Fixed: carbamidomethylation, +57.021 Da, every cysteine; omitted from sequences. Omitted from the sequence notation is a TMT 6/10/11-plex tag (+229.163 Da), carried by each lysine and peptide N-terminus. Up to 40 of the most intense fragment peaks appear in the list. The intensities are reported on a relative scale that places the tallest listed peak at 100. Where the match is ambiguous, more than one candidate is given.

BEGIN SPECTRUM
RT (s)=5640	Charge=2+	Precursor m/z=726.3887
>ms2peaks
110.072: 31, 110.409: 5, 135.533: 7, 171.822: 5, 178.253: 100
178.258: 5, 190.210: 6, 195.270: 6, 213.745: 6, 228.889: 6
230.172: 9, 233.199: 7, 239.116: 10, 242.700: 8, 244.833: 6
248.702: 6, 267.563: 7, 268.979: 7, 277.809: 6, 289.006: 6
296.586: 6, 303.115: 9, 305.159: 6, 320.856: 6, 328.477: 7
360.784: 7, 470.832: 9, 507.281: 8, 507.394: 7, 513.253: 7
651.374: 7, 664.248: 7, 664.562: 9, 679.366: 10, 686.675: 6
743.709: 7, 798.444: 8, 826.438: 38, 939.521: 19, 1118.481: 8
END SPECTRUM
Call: YNATFIPLH(+15.99)M (prob. 60%); YNATFIPLHM(+15.99) (prob. 35%)
Positional isomers that this scan does not fully resolve.
From protein: Uroporphyrinogen decarboxylase (URO-D) domain-containing protein (Dhaf_3885, B8FSB3) | Position in protein: 231-240 | Taxon: Desulfitobacterium hafniense
Peak assignments for the first candidate: immonium H 110.072, cleaved tag 230.172, y2 303.115, b2 507.281, y4 513.253, a4 651.374, b4 679.366, a5 798.444, b5 826.438, b6 939.521

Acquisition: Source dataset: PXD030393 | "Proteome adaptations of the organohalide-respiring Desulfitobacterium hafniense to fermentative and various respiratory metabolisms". The material is from Desulfitobacterium hafniense DCB-2. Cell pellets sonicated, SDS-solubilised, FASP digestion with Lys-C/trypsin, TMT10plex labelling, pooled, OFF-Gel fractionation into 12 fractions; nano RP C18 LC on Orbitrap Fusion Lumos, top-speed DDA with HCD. Sample details: strain: DCB-2; material: cells; extract: OFF-Gel peptide fraction; fraction: 10. Digestion: trypsin. The measurements used Orbitrap Fusion Lumos as the mass spectrometer and HCD for fragmentation.